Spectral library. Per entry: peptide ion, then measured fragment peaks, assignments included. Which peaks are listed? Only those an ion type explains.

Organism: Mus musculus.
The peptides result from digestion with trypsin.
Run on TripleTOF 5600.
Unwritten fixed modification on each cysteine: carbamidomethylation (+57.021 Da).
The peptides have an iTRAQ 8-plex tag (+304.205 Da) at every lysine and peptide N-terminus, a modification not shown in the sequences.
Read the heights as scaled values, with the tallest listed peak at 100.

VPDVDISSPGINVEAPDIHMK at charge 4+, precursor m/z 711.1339
  110.07: 11 "Imm-H"
  127.09: 4 "internal PG-CO"
  155.08: 15 "internal PG"
  183.11: 4 "internal IS-H2O"
  185.09: 5 "internal SP"
  186.12: 10 "internal NV-CO"
  201.12: 8 "internal IS"
  213.09: 16 "internal PD"
  214.12: 6 "internal NV"
  268.17: 6 "internal PGI"
  298.14: 4 "internal EAP"
  305.21: 17 "tag ion"
  343.16: 6 "internal NVE"
  376.29: 11 "a1"
  382.21: 14 "internal PGIN"
  404.28: 100 "b1"
  427.18: 29 "internal PDVD"
  451.31: 18 "y1"
  481.28: 9 "internal PGINV"
  582.35: 28 "y2"
  610.32: 4 "y20++++"
  616.36: 17 "b3"
  715.43: 7 "b4"
  719.41: 23 "y3"
  830.45: 57 "b5"
  832.51: 4 "y4"
  947.54: 5 "y5"
  1012.55: 4 "b7-H2O"
  1044.58: 43 "y6"
  1099.58: 6 "b8-H2O"
  1115.62: 15 "y7"
  1117.60: 6 "b8"
  1226.64: 8 "y8-H2O"
  1244.66: 16 "y8"
  1457.77: 11 "y10"
  1724.92: 12 "y13"
Confidence in the match: near certain